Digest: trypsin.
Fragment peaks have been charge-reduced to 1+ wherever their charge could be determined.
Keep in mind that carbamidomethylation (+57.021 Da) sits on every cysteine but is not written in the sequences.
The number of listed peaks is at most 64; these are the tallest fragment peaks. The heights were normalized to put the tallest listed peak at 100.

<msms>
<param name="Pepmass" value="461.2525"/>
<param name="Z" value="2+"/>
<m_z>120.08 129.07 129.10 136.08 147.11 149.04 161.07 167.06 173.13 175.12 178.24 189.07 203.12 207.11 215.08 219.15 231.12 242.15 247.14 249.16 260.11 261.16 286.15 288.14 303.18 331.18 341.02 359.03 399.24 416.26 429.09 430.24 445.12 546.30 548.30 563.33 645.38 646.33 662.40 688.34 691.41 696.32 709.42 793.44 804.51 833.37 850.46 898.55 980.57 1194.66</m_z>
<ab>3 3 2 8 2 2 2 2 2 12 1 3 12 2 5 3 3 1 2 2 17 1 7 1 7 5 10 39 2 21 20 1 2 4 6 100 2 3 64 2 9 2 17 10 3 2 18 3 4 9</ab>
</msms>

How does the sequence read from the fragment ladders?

The precursor m/z of 461.2525 at charge 2+ translates to a neutral mass of 920.490 Da.

From a start of water plus a proton (19.018), the y ions read from the C-terminal end:
y1 175.12: +156.10 = R
y2 303.18: +128.06 = Q
y3 416.26: +113.08 = L/I
y4 563.33: +147.07 = F
y5 662.40: +99.07 = V
y6 793.44: +131.04 = M
y7 850.46: +57.02 = G
Remaining mass between the last y ion and MH+: 71.04 = A

b-ion series, N-terminus onward, starting at 1.007 (a proton):
b(n) 129.07: +128.06 = a gap (could be Q, or A + G, in either order)
b(n) 260.11: +131.04 = M

AGMVFLQR is the matched peptide, and its calculated mass is 920.490 Da. Caveat: nothing in these steps tells L from I.

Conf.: firm, 99%
Matched peaks: 175.12 = y1 +R | 303.18 = y2 +Q | 416.26 = y3 +L | 563.33 = y4 +F | 662.40 = y5 +V | 793.44 = y6 +M | 850.46 = y7 +G | 129.07 = b2 +AG | 260.11 = b3 +M | 286.15 = y2-NH3 | 399.24 = y3-NH3 | 546.30 = y4-NH3 | 645.38 = y5-NH3 | 161.07 = int GM-CO | 189.07 = int GM | 203.12 = int MV-CO | 219.15 = int VF-CO | 231.12 = int MV | 242.15 = int LQ | 247.14 = int VF | 261.16 = int FL | 288.14 = int GMV | 120.08 = imm. F